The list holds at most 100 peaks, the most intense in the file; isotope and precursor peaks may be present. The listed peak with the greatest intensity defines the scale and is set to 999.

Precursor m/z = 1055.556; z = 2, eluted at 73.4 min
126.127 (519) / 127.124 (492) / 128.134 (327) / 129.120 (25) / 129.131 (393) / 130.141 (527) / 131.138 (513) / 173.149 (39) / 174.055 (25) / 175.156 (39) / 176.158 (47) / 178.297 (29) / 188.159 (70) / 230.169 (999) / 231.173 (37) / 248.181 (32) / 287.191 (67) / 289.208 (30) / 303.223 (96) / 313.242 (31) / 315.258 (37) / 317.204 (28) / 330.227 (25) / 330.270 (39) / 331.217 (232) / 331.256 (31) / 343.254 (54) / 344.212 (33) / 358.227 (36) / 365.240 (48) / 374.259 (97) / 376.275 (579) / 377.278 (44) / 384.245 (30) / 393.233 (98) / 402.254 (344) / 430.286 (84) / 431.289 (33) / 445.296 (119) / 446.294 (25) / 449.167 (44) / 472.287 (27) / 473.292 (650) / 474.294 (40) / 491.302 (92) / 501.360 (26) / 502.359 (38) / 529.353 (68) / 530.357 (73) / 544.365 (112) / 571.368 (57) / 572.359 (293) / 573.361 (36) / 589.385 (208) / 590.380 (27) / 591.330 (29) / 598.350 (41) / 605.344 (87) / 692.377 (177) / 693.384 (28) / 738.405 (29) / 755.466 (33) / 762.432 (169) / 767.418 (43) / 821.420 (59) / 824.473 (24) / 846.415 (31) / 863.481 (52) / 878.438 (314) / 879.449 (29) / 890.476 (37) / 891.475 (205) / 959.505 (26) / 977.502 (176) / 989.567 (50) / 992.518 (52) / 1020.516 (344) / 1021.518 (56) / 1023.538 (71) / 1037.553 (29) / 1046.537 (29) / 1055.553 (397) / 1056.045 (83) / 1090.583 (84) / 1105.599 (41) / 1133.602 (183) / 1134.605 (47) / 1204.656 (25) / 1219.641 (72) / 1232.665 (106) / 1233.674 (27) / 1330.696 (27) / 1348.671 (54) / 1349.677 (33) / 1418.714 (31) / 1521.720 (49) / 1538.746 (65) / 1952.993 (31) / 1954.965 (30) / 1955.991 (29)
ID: (+229.16)-TAAVW(+3.99)EEIVGESNDK(+229.16)
Confidence: probable
Chemical formula: C86[13C]8H150N20[15N]2O32
Calculated mass: 2109.0996 Da
Intensity explained: 81%
Bonds covered: 14 of 14
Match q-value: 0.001
Explained peaks: 126.13 -> reporter ion; 127.12 -> reporter ion; 128.13 -> reporter ion; 129.13 -> reporter ion; 130.14 -> reporter ion; 131.14 -> reporter ion; 230.17 -> cleaved tag; 231.17 -> cleaved tag iso1; 303.22 -> a(1); 331.22 -> b(1); 374.26 -> a(2); 376.28 -> y(1); 377.28 -> y(1) iso1; 384.25 -> b(2)-H2O; 402.25 -> b(2); 445.30 -> a(3); 449.17 -> int(W(+3.99)EE); 473.29 -> b(3); 474.29 -> b(3) iso1; 491.30 -> y(2); 544.37 -> a(4); 572.36 -> b(4); 573.36 -> b(4) iso1; 605.34 -> y(3); 692.38 -> y(4); 693.38 -> y(4) iso1; 762.43 -> b(5); 821.42 -> y(5); 846.42 -> y(13)-NH3++; 863.48 -> a(6); 878.44 -> y(6); 879.45 -> y(6) iso1; 891.48 -> b(6); 959.51 -> y(7)-H2O; 977.50 -> y(7); 992.52 -> a(7); 1020.52 -> b(7); 1021.52 -> b(7) iso1; 1055.55 -> precursor++; 1090.58 -> y(8); 1105.60 -> a(8); 1133.60 -> b(8); 1134.61 -> b(8) iso1; 1219.64 -> y(9); 1232.67 -> b(9); 1233.67 -> b(9) iso1; 1348.67 -> y(10); 1349.68 -> y(10) iso1; 1521.72 -> y(11)-NH3; 1538.75 -> y(11)

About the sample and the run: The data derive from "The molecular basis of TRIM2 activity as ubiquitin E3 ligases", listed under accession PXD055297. Organisms in this study: Homo sapiens and Mus musculus. The study identifies ubiquitination substrates of the E3 ligase TRIM2 with ubiquitin-specific proximity labelling and TMT proteomics in transfected HEK293-T cells, maps TMEM106B ubiquitination sites and interactors, and profiles the full proteome of wild type versus TRIM2/TRIM3 double knockout mouse stem cell-derived neurons. The sample: method: TMT isobaric labelling, high pH reversed-phase fractionation, nanoLC-MS/MS DDA; fraction: fraction 11. For digestion, trypsin was used. The spectra were recorded with HCD fragmentation.